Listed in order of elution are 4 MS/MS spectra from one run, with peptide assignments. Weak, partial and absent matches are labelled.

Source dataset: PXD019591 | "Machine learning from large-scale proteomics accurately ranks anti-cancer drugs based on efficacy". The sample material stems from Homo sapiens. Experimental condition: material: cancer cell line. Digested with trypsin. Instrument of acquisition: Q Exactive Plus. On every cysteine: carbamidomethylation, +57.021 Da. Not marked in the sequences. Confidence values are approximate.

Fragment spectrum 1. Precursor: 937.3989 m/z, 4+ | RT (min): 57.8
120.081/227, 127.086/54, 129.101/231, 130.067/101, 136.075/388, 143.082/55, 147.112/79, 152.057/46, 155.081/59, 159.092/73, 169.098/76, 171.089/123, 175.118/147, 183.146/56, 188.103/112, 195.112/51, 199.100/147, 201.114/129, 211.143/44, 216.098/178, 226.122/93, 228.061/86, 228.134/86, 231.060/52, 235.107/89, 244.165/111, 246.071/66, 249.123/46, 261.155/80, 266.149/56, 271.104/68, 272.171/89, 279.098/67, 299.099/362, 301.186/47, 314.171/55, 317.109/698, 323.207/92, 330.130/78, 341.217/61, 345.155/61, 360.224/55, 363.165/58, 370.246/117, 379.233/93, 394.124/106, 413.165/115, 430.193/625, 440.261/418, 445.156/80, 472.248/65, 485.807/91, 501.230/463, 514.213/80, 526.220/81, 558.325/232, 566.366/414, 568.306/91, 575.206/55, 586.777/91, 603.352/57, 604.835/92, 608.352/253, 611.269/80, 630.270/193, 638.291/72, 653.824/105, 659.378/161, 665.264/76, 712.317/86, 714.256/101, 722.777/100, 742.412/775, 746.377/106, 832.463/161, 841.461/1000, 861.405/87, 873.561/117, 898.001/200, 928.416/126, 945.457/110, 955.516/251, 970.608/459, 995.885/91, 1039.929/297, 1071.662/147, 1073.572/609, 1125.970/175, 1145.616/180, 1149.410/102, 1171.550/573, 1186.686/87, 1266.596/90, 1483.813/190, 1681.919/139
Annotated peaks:
120.08  b2-H2O²⁺
129.10  y1-H2O
136.08  immonium Y
147.11  y1
244.17  y2
323.21  internal PPK
330.13  internal DDV
370.25  b3
394.12  internal DDY
413.17  internal PAED
445.16  internal DDVD
485.81  y9²⁺
514.21  internal PAEDT
566.37  y5
568.31  b5-H3PO4
611.27  internal PTPAED
742.41  y14²⁺
832.46  y16-H2O²⁺
841.46  y16²⁺
873.56  y8
898.00  y17²⁺
955.52  y18²⁺
970.61  y9
1071.66  y10
1186.69  y11
1483.81  y14
1681.92  y16
Best hit: KQLS[Phospho]ES[Phospho]S[Phospho]DDDYDDVDIPTPAEDTPPPLPPKPK [tentative]; KQLS[Phospho]ES[Phospho]SDDDY[Phospho]DDVDIPTPAEDTPPPLPPKPK [doubtful]; KQLS[Phospho]ESS[Phospho]DDDY[Phospho]DDVDIPTPAEDTPPPLPPKPK [doubtful]; KQLSES[Phospho]S[Phospho]DDDY[Phospho]DDVDIPTPAEDTPPPLPPKPK [doubtful]
The site of the modification is ambiguous.

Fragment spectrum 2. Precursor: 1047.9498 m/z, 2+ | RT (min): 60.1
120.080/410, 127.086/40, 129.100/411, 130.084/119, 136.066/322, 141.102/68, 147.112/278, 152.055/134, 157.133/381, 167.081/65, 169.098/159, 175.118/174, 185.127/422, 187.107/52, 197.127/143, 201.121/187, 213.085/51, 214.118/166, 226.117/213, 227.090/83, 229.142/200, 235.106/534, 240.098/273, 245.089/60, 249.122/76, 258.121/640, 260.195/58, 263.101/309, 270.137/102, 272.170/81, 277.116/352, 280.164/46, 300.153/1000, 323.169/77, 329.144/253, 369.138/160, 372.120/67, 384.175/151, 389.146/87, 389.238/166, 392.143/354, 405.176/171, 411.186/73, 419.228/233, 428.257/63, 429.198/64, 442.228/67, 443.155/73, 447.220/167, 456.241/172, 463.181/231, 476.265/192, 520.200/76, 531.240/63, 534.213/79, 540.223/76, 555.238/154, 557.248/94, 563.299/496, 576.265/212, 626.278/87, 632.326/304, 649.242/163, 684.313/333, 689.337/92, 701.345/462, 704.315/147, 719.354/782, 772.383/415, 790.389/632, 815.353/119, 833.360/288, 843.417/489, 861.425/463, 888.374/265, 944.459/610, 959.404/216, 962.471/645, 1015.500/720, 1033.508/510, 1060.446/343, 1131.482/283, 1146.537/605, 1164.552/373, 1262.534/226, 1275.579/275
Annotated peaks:
120.08  immonium F
129.10  y1-H2O
130.08  y1-NH3
147.11  y1
157.13  a2
185.13  b2
201.12  internal SL
235.11  internal DF-CO
249.12  internal FE-CO
263.10  internal DF
277.12  internal FE
300.15  b3
389.15  internal QEM
389.24  y3
392.14  internal DFE
405.18  internal FEQ
419.23  a4
447.22  b4
476.27  y4
520.20  internal DFEQ
534.21  internal FEQE
557.25  y11-H2O²⁺
563.30  y5
576.27  b5
632.33  y6-H3PO4
704.32  b6
719.35  y7-H3PO4
790.39  y8-H3PO4
815.35  b7-H2O
833.36  b7
861.43  y9-H3PO4
888.37  y8
959.40  y9
962.47  y10-H3PO4
1033.51  y11-H3PO4
1060.45  y10
1131.48  y11
1164.55  y12-H3PO4
1262.53  y12
Best hit: ALDFEQEMATAASS[Phospho]SSLEK [fairly confident]; ALDFEQEMATAAS[Phospho]SSSLEK [doubtful]
The site of the modification is ambiguous.

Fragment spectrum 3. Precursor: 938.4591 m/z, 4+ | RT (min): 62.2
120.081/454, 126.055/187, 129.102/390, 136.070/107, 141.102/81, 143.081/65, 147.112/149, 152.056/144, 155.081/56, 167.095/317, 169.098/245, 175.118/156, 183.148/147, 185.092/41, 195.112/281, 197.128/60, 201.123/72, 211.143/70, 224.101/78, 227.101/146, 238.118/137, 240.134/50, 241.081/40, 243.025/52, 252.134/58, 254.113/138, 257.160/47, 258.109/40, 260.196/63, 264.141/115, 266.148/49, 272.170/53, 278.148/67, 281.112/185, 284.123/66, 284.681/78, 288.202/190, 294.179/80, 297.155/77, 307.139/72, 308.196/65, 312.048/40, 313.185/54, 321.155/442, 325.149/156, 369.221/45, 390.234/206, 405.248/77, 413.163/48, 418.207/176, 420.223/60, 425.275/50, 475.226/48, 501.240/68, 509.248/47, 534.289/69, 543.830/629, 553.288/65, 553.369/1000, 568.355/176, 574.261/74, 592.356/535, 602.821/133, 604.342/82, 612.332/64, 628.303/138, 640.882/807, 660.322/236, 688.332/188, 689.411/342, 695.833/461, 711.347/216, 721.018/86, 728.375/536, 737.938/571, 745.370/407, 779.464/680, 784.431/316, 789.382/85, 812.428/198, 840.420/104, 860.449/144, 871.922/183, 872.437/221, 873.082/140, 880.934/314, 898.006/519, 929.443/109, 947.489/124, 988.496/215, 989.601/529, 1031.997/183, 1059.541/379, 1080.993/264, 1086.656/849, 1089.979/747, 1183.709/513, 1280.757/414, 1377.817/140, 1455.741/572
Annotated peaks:
129.10  y1-H2O
147.11  y1
252.13  internal PPG
258.11  internal ADA
260.20  y2
272.17  b7³⁺
294.18  internal PPV
308.20  internal PPL
313.19  b3
390.23  y7²⁺
405.25  internal PPPL
534.29  internal PPLPE
543.83  y10²⁺
553.37  y5
592.36  y11²⁺
604.34  b5
640.88  y12²⁺
689.41  y13²⁺
737.94  y14²⁺
779.46  y7
812.43  y15-H2O²⁺
898.01  y18-H3PO4²⁺
989.60  y9
1086.66  y10
1183.71  y11
1280.76  y12
1377.82  y13
Best hit: KPSKYPLCSADAAVSTT[Phospho]PPGS[Phospho]PPPPPPLPEPPVLK at M+1 [doubtful]; KPSKYPLCSADAAVS[Phospho]TTPPGS[Phospho]PPPPPPLPEPPVLK at M+1 [doubtful]; KPSKYPLCS[Phospho]ADAAVSTTPPGS[Phospho]PPPPPPLPEPPVLK at M+1 [doubtful]; KPSKYPLCSADAAVST[Phospho]TPPGS[Phospho]PPPPPPLPEPPVLK at M+1 [doubtful]
The site of the modification is ambiguous.

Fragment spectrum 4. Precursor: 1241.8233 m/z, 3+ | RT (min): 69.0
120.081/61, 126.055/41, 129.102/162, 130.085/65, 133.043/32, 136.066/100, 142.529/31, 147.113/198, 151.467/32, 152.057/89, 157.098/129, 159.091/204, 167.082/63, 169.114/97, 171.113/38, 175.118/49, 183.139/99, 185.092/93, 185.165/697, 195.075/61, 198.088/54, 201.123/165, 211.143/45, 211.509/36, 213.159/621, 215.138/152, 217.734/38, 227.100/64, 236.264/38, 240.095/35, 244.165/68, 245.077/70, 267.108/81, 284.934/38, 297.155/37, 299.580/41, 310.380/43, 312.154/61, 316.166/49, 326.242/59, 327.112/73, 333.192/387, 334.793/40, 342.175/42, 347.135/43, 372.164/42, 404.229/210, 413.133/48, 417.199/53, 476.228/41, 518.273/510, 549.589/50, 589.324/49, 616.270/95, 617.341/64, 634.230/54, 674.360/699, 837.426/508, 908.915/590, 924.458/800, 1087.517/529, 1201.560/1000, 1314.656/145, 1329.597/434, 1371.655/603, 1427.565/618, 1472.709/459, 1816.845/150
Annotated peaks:
129.10  y1-H2O
130.09  y1-NH3
133.04  immonium C(cam)
147.11  y1
157.10  internal GV
159.09  immonium W
167.08  internal PS-H2O
171.11  internal GL
185.09  internal PS
185.17  a2
213.16  b2
316.17  y2-NH3
326.24  b3
333.19  y2
342.18  internal GVNA
372.16  internal NAW
404.23  y3
518.27  y4
616.27  internal PSCTGL
617.34  y5
674.36  y6
837.43  y7
908.92  y16²⁺
924.46  y8
1087.52  y9
1201.56  y10
1314.66  y11
1371.66  y12
1427.57  b12-H3PO4
1472.71  y13
1816.85  y16
Best hit: LVLS[Phospho]ES[Phospho]CSRDSMSS[Phospho]QPSCTGLNYSYGVNAWK [doubtful]; LVLS[Phospho]ES[Phospho]CSRDSMS[Phospho]SQPSCTGLNYSYGVNAWK [doubtful]; LVLS[Phospho]ESCS[Phospho]RDSMSS[Phospho]QPSCTGLNYSYGVNAWK [doubtful]; LVLS[Phospho]ESCS[Phospho]RDSMS[Phospho]SQPSCTGLNYSYGVNAWK [doubtful]
The site of the modification is ambiguous.